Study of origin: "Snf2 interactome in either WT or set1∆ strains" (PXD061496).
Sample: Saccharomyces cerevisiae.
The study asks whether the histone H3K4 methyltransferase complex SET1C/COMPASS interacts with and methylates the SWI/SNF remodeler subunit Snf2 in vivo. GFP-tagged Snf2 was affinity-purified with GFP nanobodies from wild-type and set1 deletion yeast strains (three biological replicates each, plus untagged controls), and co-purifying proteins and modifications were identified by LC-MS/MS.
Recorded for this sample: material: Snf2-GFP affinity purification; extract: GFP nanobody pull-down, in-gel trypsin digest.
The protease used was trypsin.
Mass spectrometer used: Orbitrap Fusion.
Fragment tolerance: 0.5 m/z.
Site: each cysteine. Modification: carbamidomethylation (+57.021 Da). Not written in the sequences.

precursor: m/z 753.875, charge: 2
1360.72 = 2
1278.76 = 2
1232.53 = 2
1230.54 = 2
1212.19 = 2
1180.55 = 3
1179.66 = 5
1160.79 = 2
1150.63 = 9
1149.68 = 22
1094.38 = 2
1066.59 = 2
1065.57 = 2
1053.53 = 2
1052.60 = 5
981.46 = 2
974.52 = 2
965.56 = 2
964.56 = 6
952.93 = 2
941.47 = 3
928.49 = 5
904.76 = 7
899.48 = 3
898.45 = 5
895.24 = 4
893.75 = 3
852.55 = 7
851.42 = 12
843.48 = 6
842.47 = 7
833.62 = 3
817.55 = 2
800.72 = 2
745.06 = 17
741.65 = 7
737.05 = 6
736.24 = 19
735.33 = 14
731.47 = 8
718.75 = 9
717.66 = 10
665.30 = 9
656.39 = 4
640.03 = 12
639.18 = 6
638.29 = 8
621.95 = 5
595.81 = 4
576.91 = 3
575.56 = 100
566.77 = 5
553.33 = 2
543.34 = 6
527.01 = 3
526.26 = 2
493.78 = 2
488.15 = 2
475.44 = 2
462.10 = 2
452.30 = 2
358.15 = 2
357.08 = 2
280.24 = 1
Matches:
1) N(deam)IEPPLTSQYSTR (confidence 95%)
Chemical formula: C65H103N17O24
Theoretical neutral mass: 1505.7362 Da
Share of listed intensity explained: 48%
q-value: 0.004
Protein match: SWI/SNF complex subunit SWI3 (SWI3, P32591)
Position in protein: 403-415
Protein's organism: Saccharomyces cerevisiae
Order not shown by the fragments: N1-I2, P5-L6, T7-Q9, Y10-R13
Explained peaks: 526.26 -> y4; 842.47 -> y7; 1052.60 -> y9; 527.01 -> y9++; 1149.68 -> y10; 575.56 -> y10++; 640.03 -> y11++; 358.15 -> b3; 665.30 -> b6; 981.46 -> b9; 964.56 -> b9-NH3; 745.06 -> p-H2O++; 965.56 -> b9-NH3 13C; 1053.53 -> y9 13C; 1150.63 -> y10 13C